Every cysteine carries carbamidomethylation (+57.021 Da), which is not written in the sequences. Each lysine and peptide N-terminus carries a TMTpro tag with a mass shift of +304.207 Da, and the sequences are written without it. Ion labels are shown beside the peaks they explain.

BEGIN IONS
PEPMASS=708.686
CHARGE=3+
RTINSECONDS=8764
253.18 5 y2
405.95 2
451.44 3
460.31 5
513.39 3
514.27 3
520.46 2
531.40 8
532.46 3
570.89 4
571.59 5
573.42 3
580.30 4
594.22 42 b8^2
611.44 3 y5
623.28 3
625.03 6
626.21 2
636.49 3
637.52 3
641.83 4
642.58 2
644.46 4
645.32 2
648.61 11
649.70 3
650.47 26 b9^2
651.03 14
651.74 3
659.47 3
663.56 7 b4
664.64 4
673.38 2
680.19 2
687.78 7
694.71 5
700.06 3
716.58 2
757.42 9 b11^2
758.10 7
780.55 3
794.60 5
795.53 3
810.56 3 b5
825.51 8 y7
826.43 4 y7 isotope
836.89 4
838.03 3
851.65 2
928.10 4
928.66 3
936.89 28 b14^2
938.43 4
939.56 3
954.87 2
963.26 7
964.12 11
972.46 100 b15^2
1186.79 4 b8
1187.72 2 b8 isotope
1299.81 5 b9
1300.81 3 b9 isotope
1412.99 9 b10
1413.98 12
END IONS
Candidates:
1. SGTIFDNFLITNDEAY (very likely, 90%)
Elemental formula: C90[13C]7H143N19[15N]2O32
Calculated mass: 2123.0384 Da
Backbone bonds with an ion: 8 of 15
Protein match: Calreticulin (Calr, P14211)
Residues: 323-338
Species: Mus musculus
Termini: one end was not made by the enzyme
Stretches of unproven order: S1-I4, D6-F8, N12-E14

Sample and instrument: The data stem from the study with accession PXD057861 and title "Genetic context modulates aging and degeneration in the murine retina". The sample was taken from Mus musculus. Proteins were cut into peptides with trypsin. Instrument used: Orbitrap Eclipse. Fragmentation used: CID. Fragment tolerance: 0.5 m/z.